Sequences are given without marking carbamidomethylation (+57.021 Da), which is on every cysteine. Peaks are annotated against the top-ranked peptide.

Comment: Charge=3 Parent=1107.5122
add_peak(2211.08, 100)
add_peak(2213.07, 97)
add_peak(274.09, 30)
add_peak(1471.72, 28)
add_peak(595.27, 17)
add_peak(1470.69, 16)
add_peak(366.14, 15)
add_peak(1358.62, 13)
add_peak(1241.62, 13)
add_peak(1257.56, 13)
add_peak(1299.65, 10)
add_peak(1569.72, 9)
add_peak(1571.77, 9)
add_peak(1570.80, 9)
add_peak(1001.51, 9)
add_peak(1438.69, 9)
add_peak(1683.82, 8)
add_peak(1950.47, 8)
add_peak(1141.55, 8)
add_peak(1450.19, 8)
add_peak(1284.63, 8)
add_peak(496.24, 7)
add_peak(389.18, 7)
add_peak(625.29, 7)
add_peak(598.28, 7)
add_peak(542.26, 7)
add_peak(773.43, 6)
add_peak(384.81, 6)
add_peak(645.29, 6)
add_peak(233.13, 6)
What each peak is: -
Best candidate: unknown
Precursor neutral mass: 3319.515 Da

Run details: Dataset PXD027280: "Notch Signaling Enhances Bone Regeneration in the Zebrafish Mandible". The sample is from Danio rerio. The study asks how Notch signaling affects bone regeneration after mandibular injury in zebrafish, using pharmacological Notch inhibition and conditional transgenic Notch stimulation. Proteomics of the regenerating mandible tissue was used to examine how Notch shapes the metabolic landscape of the callus. Proteins were subjected to digestion with trypsin. The mass spectrometer used for acquisition was Q Exactive HF. Charge deconvolution was applied to those fragments whose charge was readable.